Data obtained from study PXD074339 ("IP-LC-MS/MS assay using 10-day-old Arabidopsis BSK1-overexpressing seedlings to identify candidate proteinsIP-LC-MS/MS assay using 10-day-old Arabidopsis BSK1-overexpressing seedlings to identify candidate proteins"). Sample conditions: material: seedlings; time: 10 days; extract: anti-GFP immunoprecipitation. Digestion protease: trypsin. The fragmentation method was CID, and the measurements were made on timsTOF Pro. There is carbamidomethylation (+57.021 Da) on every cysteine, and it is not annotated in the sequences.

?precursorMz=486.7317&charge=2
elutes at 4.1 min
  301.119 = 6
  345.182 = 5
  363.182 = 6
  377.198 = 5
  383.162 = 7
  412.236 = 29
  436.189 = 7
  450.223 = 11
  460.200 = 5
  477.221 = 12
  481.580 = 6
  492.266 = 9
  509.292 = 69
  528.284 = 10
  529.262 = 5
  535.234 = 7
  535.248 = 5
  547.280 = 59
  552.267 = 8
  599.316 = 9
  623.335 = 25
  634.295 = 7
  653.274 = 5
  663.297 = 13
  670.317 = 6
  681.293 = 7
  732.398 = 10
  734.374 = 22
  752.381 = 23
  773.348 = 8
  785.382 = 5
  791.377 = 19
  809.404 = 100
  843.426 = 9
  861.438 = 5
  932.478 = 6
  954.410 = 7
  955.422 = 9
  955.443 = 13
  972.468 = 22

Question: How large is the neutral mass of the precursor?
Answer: 971.449 Da. Working: subtract the proton mass 1.00728 from the m/z, then multiply by 2.

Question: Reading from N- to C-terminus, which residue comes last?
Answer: Lysine, symbol K.

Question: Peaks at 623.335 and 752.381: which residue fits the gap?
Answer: Difference 129.046, in line with glutamate (E) (residue mass 129.043).

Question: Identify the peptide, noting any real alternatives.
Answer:
- YGENPHQK [99%]

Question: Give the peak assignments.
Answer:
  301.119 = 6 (int GEN)
  345.182 = 5 (none)
  363.182 = 6 (int PHQ)
  377.198 = 5 (none)
  383.162 = 7 (none)
  412.236 = 29 (y3+)
  436.189 = 7 (none)
  450.223 = 11 (none)
  460.200 = 5 (none)
  477.221 = 12 (none)
  481.580 = 6 (none)
  492.266 = 9 (y4-NH3+)
  509.292 = 69 (y4+)
  528.284 = 10 (none)
  529.262 = 5 (none)
  535.234 = 7 (none)
  535.248 = 5 (none)
  547.280 = 59 (none)
  552.267 = 8 (none)
  599.316 = 9 (none)
  623.335 = 25 (y5+)
  634.295 = 7 (none)
  653.274 = 5 (none)
  663.297 = 13 (none)
  670.317 = 6 (none)
  681.293 = 7 (none)
  732.398 = 10 (none)
  734.374 = 22 (y6-H2O+)
  752.381 = 23 (y6+)
  773.348 = 8 (none)
  785.382 = 5 (none)
  791.377 = 19 (none)
  809.404 = 100 (y7+)
  843.426 = 9 (none)
  861.438 = 5 (none)
  932.478 = 6 (none)
  954.410 = 7 (none)
  955.422 = 9 (none)
  955.443 = 13 (none)
  972.468 = 22 (parent+)

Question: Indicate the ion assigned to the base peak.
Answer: The peak at m/z 809.404 comes from y7+, that is, the last 7 residues (GENPHQK), charge 1+.

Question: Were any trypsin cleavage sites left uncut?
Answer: The peptide contains none.